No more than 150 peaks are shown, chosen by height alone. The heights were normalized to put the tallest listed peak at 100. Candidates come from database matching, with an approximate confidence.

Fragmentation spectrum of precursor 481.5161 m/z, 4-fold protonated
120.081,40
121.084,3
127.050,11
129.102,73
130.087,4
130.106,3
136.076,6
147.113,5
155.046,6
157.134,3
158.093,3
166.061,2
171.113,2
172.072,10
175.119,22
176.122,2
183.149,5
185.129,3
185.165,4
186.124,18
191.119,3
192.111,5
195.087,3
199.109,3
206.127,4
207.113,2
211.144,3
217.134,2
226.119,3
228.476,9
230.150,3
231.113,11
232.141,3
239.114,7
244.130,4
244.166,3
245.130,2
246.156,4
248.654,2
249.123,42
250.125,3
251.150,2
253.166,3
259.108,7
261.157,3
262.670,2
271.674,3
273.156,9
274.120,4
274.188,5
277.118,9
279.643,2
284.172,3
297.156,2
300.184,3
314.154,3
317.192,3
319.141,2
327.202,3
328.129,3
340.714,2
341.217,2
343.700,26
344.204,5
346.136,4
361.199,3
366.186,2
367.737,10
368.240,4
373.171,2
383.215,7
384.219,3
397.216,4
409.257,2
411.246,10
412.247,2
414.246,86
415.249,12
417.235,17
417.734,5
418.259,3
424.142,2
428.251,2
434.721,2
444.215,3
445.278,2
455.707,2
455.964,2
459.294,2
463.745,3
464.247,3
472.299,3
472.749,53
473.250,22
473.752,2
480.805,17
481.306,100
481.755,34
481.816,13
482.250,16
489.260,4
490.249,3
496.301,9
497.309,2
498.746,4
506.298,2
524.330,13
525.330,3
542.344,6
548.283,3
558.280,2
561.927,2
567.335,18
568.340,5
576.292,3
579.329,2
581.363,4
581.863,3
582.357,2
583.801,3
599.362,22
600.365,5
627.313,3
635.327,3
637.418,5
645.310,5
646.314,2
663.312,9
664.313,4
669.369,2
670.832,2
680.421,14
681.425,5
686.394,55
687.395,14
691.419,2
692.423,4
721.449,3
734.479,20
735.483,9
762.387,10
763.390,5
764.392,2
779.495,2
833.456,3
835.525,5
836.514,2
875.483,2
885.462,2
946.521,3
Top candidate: GNFADKEPTKTPILHVR
Probability correct: 99%
Molecular formula: C86H139N25O25; Theoretical neutral mass: 1922.0374 Da; Matched intensity: 13%; Bond coverage: 10 of 16; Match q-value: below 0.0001; Protein: Fanconi anemia group B protein (FANCB, Q8NB91); Order not shown by the fragments: G1-N2, A4-E7, P8-K10
Assigned peaks: 120.081 immonium F, 121.084 immonium F isotope, 155.046 b2-NH3, 158.093 y1-NH3, 172.072 b2, 175.119 y1, 176.122 y1 isotope, 206.127 y3++, 262.670 y4++, 274.188 y2, 319.141 b3, 367.737 y6++, 368.240 y6++ isotope, 409.257 y7-H2O++, 411.246 y3, 412.247 y3 isotope, 418.259 y7++, 524.330 y4, 525.330 y4 isotope, 581.363 y10++, 581.863 y10++ isotope, 637.418 y5, 835.525 y7
Likely interfering peptide: RFGQSSVLAIHAR [z=3] - 246.156 y2, 361.199 b3, 383.215 y3, 489.260 b4, 496.301 y4, 567.335 y5, 576.292 b5, 680.421 y6, 762.387 b7, 779.495 y7

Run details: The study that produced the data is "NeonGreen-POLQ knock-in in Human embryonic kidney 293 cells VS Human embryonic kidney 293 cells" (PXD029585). Species of origin: Homo sapiens. Conditions of this sample: strain: HEK-293T; material: nuclear extract; extract: mNeonGreen-Trap immunoprecipitation. The digestion used trypsin. The instrument was Orbitrap Exploris 480, and the fragmentation method was HCD.